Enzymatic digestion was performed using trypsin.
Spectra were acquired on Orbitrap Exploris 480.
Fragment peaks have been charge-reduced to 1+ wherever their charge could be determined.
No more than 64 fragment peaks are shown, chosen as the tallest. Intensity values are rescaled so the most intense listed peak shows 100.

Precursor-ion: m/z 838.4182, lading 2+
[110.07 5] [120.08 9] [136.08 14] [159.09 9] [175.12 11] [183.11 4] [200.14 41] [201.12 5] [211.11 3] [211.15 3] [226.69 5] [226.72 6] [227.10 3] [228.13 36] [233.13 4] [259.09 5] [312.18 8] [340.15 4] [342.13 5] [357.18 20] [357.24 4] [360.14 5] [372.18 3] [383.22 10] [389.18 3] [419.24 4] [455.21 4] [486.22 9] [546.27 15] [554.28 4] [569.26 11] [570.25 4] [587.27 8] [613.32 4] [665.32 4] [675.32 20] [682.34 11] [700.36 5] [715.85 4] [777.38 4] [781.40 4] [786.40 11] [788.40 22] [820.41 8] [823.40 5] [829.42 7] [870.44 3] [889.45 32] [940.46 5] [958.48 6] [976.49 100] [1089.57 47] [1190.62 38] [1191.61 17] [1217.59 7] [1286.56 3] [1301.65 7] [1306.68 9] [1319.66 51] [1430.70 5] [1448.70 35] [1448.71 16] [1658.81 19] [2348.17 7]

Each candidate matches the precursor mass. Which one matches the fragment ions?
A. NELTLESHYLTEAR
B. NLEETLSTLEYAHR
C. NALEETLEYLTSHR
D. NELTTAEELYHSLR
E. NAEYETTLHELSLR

Choose B, NLEETLSTLEYAHR.

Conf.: 99%
Peak labels:
110.07 → imm H
136.08 → imm Y
175.12 → y1
183.11 → LS-H2O internal
200.14 → a2
201.12 → LS internal
211.11 → b2-NH3
228.13 → b2
259.09 → EE internal
312.18 → y2
340.15 → b3-NH3
342.13 → EET-H2O internal
357.18 → b3
360.14 → EET internal
372.18 → LEE internal
383.22 → y3
486.22 → b4
546.27 → y4
569.26 → b5-H2O
570.25 → b5-NH3
587.27 → b5
675.32 → y5
682.34 → b6-H2O
700.36 → b6
715.85 → y12-H2O++
781.40 → y13++
788.40 → y6
829.42 → precursor-H2O++
889.45 → y7
958.48 → y8-H2O
976.49 → y8
1089.57 → y9
1190.62 → y10
1301.65 → y11-H2O
1319.66 → y11
1430.70 → y12-H2O
1448.70 → y12